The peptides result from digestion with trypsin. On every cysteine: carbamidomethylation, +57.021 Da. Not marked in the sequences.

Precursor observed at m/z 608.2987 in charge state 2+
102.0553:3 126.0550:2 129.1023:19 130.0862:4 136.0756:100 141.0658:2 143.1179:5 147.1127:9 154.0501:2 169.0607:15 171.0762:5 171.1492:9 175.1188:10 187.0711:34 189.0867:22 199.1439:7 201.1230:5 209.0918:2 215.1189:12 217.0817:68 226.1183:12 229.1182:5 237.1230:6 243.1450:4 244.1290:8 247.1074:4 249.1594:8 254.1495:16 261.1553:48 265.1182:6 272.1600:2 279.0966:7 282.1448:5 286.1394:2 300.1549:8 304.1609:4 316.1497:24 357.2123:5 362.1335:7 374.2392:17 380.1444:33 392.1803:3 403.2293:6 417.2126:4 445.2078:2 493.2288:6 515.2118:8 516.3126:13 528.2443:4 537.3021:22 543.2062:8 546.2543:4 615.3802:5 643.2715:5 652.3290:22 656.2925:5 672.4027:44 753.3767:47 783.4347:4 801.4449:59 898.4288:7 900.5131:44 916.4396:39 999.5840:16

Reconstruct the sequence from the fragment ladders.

Precursor record: m/z 608.2987 | charge 2+ | neutral mass 1214.583 Da.

y ladder, starting at 19.018 for water plus a proton, read from the C-terminus:
y1 147.1127: +128.0949 = K
y2 261.1553: +114.0426 = N
y3 374.2392: +113.0839 = L/I
y4 537.3021: +163.0629 = Y
y5 652.3290: +115.0269 = D
y6 753.3767: +101.0477 = T
y7 916.4396: +163.0629 = Y
MH+ minus the last y ion: 299.15 = a gap, perhaps L/I + W

Starting from a proton (1.007), the b series reads from the N-terminus:
b ion 187.0711: +186.0638 = a gap, perhaps W, or A + D, or E + G
b ion 300.1549: +113.0838 = L/I

Result: [gap 186.0638]LYTDYLNK, incomplete where a mass is shown. L is written for L/I.

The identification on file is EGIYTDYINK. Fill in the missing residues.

186.0638: EG, 186.064 by calculation
Calculated mass 1214.582 Da; observed 1214.583 Da.

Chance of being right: 99%
Fragment assignments:
102.06: a1
129.10: y1-18
130.09: y1-17
136.08: imm. Y
147.11: y1
169.06: b2-18
187.07: b2
189.09: internal-TD-28
217.08: internal-TD
237.12: internal-YT-28
243.15: y2-18
244.13: y2-17
247.11: internal-YT-18
261.16: y2
265.12: internal-YT
272.16: a3
279.10: internal-DY
282.14: b3-18
300.15: b3
357.21: y3-17
362.13: internal-YTD-18
374.24: y3
380.14: internal-YTD
392.18: internal-DYI
445.21: b4-18
493.23: internal-IYTD
537.30: y4
543.21: internal-YTDY
546.25: b5-18
652.33: y5
753.38: y6
898.43: y7-18
916.44: y7